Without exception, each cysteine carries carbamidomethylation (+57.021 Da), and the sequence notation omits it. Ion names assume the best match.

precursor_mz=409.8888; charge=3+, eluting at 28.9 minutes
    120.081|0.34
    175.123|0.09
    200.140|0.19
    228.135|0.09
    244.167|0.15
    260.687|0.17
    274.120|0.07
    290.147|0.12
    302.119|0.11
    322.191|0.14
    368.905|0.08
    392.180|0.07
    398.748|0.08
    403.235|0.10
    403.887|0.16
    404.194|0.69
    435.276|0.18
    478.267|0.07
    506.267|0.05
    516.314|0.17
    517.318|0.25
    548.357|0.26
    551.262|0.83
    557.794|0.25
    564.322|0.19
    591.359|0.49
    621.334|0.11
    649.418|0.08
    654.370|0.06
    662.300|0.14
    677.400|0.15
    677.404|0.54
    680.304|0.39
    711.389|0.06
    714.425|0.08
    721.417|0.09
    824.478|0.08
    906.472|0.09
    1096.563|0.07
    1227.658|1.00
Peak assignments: y1 +R = 175.123 | y2 +D = 290.147 | y3 +N = 404.194 | y4 +F = 551.262 | y5 +E = 680.304 | y7 +LL = 906.472 | y9^2 +AH = 557.794 | b3 +IAH = 322.191 | b4 +L = 435.276 | b5 +L = 548.357 | b6 +E = 677.400 | b7 +F = 824.478 | y5-18 = 662.300 | y9-18 = 1096.563 | precursor-18^3 = 403.887 | precursor = 1227.658 | imm. F = 120.081
Rank 1: IAHLLEFNDR
Confidence in the match: 0.99
PTMs: none; Theoretical neutral mass: 1226.6408 Da; Mass error: +3.1 ppm; Explained intensity: 60%; Protein match: phosphoenolpyruvate carboxylase (CEY00_Acc28561, A0A2R6PH86); Measured neutral mass: 1226.645 Da

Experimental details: Species: Actinidia chinensis. EVs pelleted by ultracentrifugation (100000 g) from germination medium, lysed in RIPA, S-trap trypsin digestion, RP-HPLC (C18 microflow) on TripleTOF 6600+, data-dependent acquisition (Top 30). The sample: material: extracellular vesicles from pollen; treatment: germinated pollen; medium: germination medium (10% sucrose, boric acid, calcium nitrate). Digested with trypsin. Recorded on TripleTOF 6600.